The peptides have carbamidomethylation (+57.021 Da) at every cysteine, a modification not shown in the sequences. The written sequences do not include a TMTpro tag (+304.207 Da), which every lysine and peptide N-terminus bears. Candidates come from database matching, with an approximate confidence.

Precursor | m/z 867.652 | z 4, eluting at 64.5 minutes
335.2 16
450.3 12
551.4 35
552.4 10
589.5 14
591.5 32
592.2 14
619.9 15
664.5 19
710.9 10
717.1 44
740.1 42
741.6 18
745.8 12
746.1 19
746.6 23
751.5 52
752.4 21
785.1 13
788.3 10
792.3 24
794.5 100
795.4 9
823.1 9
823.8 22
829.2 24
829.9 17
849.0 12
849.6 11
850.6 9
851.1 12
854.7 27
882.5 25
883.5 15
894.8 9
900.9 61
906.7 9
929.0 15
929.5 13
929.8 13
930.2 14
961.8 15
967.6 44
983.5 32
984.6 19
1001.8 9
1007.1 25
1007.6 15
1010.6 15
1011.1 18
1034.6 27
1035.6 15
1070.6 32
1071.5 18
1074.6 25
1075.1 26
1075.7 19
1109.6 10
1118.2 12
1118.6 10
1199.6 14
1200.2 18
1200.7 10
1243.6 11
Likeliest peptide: NVACKN[Deamidated]GQTNCYQSYSTMSITDCR
Certainty: probable, 85%
Close rivals: N[Deamidated]VACKNGQTNCYQSYSTMSITDCR - outside chance, 5%
Too few site-determining ions to place the modification firmly.
Share of listed intensity explained: 37%
Protein match: Ribonuclease pancreatic (RNASE1, P61823)
Location: 88-111
Species: Bos taurus
Ion assignments for the first candidate:
335.2 16 y2
450.3 12 y3
551.4 35 y4
552.4 10 y4 iso1
589.5 14 b3
591.5 32 b5 2+
592.2 14 unassigned
619.9 15 unassigned
664.5 19 y5
710.9 10 unassigned
717.1 44 unassigned
740.1 42 unassigned
741.6 18 b8 2+
745.8 12 unassigned
746.1 19 unassigned
746.6 23 unassigned
751.5 52 y6
752.4 21 y6 iso1
785.1 13 unassigned
788.3 10 unassigned
792.3 24 b9 2+
794.5 100 unassigned
795.4 9 unassigned
823.1 9 unassigned
823.8 22 unassigned
829.2 24 unassigned
829.9 17 unassigned
849.0 12 b10 2+
849.6 11 unassigned
850.6 9 unassigned
851.1 12 unassigned
854.7 27 unassigned
882.5 25 y7
883.5 15 y7 iso1
894.8 9 unassigned
900.9 61 unassigned
906.7 9 unassigned
929.0 15 unassigned
929.5 13 unassigned
929.8 13 unassigned
930.2 14 unassigned
961.8 15 unassigned
967.6 44 unassigned
983.5 32 y8
984.6 19 y8 iso1
1001.8 9 b12-H2O 2+
1007.1 25 unassigned
1007.6 15 unassigned
1010.6 15 b12 2+
1011.1 18 unassigned
1034.6 27 unassigned
1035.6 15 unassigned
1070.6 32 y9
1071.5 18 y9 iso1
1074.6 25 b13 2+
1075.1 26 unassigned
1075.7 19 unassigned
1109.6 10 unassigned
1118.2 12 b14 2+
1118.6 10 unassigned
1199.6 14 b15 2+
1200.2 18 unassigned
1200.7 10 unassigned
1243.6 11 unassigned

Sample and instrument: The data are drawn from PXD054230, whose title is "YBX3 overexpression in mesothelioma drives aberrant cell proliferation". Source species: Homo sapiens. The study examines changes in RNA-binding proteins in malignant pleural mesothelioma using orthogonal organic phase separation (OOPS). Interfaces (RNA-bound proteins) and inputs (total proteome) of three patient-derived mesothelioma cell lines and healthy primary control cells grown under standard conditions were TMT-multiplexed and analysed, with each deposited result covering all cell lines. Experimental condition: material: cultured cells; extract: OOPS interface (RNA-bound proteins); mixed conditions: mesothelioma patient-derived cell lines 7T, 8T, 13T and healthy primary control cells. Digest: trypsin. Acquired on Orbitrap Fusion Lumos with CID. Fragment m/z values are accurate only to about 0.5.